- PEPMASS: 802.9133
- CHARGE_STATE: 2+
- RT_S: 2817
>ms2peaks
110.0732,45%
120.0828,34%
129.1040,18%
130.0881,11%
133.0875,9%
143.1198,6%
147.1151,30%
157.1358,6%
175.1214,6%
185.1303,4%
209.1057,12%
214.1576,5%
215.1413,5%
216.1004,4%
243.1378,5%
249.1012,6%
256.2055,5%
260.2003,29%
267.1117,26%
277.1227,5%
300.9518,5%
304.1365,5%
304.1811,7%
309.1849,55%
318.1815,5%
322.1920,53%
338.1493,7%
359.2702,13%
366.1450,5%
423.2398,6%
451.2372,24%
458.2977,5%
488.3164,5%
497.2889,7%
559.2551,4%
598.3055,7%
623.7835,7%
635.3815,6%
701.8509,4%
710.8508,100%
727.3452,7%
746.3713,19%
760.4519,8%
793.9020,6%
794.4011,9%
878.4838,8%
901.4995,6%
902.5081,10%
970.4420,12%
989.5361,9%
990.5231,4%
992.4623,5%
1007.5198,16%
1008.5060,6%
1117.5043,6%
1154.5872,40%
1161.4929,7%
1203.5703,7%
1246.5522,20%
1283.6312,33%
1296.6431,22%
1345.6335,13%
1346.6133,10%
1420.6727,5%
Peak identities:
- 147.1151: y1 +K
- 260.2003: y2 +I
- 359.2702: y3 +V
- 488.3164: y4 +E
- 635.3815: y5 +F
- 878.4838: y7 +NE
- 1007.5198: y8 +E
- 1154.5872: y9 +F
- 1283.6312: y10 +E
- 1420.6727: y11 +H
- 710.8508: y11++
- 746.3713: y12++ +A
- 185.1303: b2 +IA
- 322.1920: b3 +H
- 451.2372: b4 +E
- 598.3055: b5 +F
- 727.3452: b6 +E
- 970.4420: b8 +NE
- 1117.5043: b9 +F
- 559.2551: b9++
- 1246.5522: b10 +E
- 623.7835: b10++
- 1345.6335: b11 +V
- 129.1040: y1-H2O
- 130.0881: y1-NH3
- 701.8509: y11-H2O++
- 304.1811: b3-H2O
- 157.1358: a2
- 423.2398: a4
- 793.9020: parent-H2O++
- 794.4011: parent-NH3++
- 209.1057: int(AH)
- 249.1012: int(HE-H2O)
- 267.1117: int(HE)
- 277.1227: int(EF)
- 338.1493: int(AHE)
- 110.0732: Imm-H
- 120.0828: Imm-F
What it could be: {"IAHEFENEFEVIK": "almost certain, 99%"}
Precursor mass error: +14.8 ppm
Explained intensity: 75%
Backbone bonds with an ion: 11 of 12
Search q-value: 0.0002
Source protein: CBS domain-containing protein (CKN69_12915, A0A2R8A2B6)
Location: 141-153
Measured neutral mass: 1603.812 Da
Order taken from the database: N7-E8

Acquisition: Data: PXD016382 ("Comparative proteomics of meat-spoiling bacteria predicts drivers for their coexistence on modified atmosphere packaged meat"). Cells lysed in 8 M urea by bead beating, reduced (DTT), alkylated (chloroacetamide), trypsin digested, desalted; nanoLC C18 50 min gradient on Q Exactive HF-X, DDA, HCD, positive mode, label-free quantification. Experimental condition: material: bacterial cells; medium: meat simulation medium; time: exponential growth phase. Proteolysis: trypsin. Instrument and fragmentation method: Q Exactive HF-X, HCD.